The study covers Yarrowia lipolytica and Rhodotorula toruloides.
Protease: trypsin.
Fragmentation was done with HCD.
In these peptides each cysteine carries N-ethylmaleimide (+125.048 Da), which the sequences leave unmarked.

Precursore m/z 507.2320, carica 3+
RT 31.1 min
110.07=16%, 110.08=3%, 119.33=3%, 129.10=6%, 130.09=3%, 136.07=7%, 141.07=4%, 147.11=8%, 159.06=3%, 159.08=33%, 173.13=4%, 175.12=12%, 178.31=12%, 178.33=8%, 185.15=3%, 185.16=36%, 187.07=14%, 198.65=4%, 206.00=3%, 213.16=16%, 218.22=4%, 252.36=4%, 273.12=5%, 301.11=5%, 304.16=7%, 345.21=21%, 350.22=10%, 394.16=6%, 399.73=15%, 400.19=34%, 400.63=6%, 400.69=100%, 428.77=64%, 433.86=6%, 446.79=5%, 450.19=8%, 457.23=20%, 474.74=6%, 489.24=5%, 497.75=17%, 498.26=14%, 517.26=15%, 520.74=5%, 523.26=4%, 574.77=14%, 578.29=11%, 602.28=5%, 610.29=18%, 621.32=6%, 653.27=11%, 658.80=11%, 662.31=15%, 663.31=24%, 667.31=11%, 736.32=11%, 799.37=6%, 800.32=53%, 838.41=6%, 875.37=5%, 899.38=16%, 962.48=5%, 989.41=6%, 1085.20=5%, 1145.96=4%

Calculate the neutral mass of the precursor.
1518.674 Da, where the mass equals 3 times (m/z − 1.00728).

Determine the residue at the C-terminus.
Lysine (K)

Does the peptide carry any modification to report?
The answer is yes: oxidation on M7.

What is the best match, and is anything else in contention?
DANADAM(ox)SHFVPTK
P(correct): 0.99

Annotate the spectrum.
immonium H (110.07); y(1)-18 (129.10); y(1)-17 (130.09); y(1) (147.11); a(2) (159.08); b(2) (187.07); a(3) (273.12); b(3) (301.11); y(3) (345.21); y(9)(2+) (517.26); y(10)(2+) (574.77); y(11)-64(2+) (578.29); y(11)(2+) (610.29); y(12)-17(2+) (658.80); y(12)(2+) (667.31)